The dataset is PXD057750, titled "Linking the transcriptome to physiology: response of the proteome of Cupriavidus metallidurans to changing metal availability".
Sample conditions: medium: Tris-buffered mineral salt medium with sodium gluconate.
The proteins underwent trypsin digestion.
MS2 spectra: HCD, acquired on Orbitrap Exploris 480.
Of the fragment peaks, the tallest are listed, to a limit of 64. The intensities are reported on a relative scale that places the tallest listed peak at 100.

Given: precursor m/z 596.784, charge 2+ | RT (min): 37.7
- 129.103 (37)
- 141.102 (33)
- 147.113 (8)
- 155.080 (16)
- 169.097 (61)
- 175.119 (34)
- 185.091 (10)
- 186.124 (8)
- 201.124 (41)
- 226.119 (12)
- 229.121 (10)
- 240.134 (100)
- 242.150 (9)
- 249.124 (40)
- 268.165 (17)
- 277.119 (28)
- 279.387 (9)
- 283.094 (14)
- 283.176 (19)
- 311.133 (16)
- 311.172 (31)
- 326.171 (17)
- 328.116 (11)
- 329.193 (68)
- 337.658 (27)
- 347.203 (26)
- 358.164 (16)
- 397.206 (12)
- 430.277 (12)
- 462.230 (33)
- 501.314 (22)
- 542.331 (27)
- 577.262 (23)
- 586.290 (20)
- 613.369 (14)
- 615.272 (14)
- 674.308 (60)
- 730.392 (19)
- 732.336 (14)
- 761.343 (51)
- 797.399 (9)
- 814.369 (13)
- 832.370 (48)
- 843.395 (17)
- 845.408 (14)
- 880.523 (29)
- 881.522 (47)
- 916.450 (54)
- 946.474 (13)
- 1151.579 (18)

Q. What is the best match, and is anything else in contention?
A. FEADNDAALAR (high)

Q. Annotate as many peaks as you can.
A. 175.12 is y1, 249.12 is a2, 277.12 is b2, 430.28 is y4, 501.31 is y5, 730.39 is y7, 845.41 is y8, 916.45 is y9
Likely also present: DLKDNEQLASPDDTAR (3+, m/z 596.62): 347.20 is y3, 462.23 is y4, 577.26 is y5, 674.31 is y6, 761.34 is y7